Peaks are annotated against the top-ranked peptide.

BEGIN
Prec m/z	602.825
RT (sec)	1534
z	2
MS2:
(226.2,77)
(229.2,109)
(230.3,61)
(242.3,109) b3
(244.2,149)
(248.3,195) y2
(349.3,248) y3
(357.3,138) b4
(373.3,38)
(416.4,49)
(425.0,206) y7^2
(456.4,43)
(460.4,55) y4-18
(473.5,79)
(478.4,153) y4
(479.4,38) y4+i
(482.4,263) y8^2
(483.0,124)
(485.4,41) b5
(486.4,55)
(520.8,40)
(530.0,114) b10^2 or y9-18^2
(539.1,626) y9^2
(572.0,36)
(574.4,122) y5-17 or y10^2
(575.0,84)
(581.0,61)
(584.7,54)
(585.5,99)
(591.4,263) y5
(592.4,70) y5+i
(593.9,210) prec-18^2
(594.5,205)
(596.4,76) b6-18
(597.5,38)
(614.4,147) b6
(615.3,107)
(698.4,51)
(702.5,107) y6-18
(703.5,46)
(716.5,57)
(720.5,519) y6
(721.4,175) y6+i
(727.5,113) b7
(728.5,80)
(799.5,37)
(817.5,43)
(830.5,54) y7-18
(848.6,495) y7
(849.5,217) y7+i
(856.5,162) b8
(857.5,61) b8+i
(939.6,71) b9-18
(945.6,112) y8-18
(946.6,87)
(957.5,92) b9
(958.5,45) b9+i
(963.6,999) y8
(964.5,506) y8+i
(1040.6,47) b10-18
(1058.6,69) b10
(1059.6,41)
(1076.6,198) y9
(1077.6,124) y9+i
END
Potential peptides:
- GAIDKELETTK (0.99)
Modifications: none | Molecular formula: C51H89N13O20 | Matched intensity: 79% | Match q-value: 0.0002 | Order not fixed by the main ion series: G1-A2

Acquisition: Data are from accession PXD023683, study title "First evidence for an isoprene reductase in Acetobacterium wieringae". Sample conditions: organism: enrichment culture (Acetobacterium wieringae and Comamonas sp.); material: cells; medium: H2/bicarbonate minimal medium; treatment: no isoprene; time: 10 days. enzyme=trypsin. The peptide ions were fragmented by HCD; the mass spectrometer was Orbitrap Fusion Lumos. Fragments were measured at unit resolution, so match them within 0.5 m/z.